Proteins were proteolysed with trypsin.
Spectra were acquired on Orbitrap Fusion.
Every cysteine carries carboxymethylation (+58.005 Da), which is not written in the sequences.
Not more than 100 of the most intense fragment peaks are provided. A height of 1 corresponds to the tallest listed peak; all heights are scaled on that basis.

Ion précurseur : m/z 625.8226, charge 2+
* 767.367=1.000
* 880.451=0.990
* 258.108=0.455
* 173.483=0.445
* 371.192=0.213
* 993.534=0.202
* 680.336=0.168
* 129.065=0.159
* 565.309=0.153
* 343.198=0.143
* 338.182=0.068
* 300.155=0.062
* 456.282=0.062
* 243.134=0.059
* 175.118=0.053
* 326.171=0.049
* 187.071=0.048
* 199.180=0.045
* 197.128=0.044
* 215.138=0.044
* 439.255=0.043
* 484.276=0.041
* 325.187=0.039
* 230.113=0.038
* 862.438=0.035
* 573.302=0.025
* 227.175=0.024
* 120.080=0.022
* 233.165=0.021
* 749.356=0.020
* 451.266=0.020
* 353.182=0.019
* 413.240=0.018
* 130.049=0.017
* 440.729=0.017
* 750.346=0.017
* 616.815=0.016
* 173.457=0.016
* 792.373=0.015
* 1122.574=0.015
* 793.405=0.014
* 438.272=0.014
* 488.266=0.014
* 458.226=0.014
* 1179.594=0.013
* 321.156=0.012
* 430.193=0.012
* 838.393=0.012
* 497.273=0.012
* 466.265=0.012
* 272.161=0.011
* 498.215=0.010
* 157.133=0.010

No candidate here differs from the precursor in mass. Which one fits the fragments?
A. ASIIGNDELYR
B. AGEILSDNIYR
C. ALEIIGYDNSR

It's B: AGEILSDNIYR. Matched fragment ions of the b and y series: 5 for A, 16 for B and 2 for C.

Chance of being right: 99%
Fragment ions: y1 +R = 175.12 | y2 +Y = 338.18 | y3 +I = 451.27 | y4 +N = 565.31 | y5 +D = 680.34 | y6 +S = 767.37 | y7 +L = 880.45 | y7++ = 440.73 | y8 +I = 993.53 | y8++ = 497.27 | y9 +E = 1122.57 | y10 +G = 1179.59 | b2 +AG = 129.07 | b3 +E = 258.11 | b4 +I = 371.19 | b5 +L = 484.28 | y2-NH3 = 321.16 | y6-H2O = 749.36 | y6-NH3 = 750.35 | y7-H2O = 862.44 | y8-H2O++ = 488.27 | b4-H2O = 353.18 | b5-H2O = 466.27 | a3 = 230.11 | a4 = 343.20 | a5 = 456.28 | parent-H2O++ = 616.82 | int(GE) = 187.07 | int(IL-CO) = 199.18 | int(EI-CO) = 215.14 | int(IL) = 227.18 | int(EI) = 243.13 | int(GEI) = 300.16 | int(GEIL) = 413.24 | int(LSDN) = 430.19